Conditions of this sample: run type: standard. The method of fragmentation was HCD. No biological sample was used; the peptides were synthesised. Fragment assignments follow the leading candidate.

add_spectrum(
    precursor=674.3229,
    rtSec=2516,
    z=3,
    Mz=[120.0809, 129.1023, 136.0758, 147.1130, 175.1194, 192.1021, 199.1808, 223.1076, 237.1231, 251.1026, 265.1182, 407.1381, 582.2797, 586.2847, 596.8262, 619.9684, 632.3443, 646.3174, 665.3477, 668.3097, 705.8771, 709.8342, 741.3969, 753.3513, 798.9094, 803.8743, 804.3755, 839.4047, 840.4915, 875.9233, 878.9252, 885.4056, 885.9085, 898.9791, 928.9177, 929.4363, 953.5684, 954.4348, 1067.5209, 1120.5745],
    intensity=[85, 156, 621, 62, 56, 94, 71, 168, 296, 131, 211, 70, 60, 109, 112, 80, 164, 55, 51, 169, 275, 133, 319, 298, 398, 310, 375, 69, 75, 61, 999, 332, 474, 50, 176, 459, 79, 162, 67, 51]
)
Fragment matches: 175.1194: y1; 596.8262: y10^2; 632.3443: y11^2; 705.8771: y12^2; 741.3969: y13^2; 798.9094: y14^2; 878.9252: y15^2; 586.2847: y15^3; 619.9684: y16^3; 265.1182: b2; 407.1381: b3-H2O; 237.1231: a2; 120.0809: Imm-F; 136.0758: Imm-Y
Candidate peptides: {"YTC[+57.0215]DAFAALENGYTLRR": "almost certain, 99%"}
Elemental formula: C88H133N25O28S | Calculated monoisotopic mass: 2019.9473 Da | Bonds covered: 8 of 16 | Neutral mass: 2019.947 Da | Stretches of unproven order: A8-R16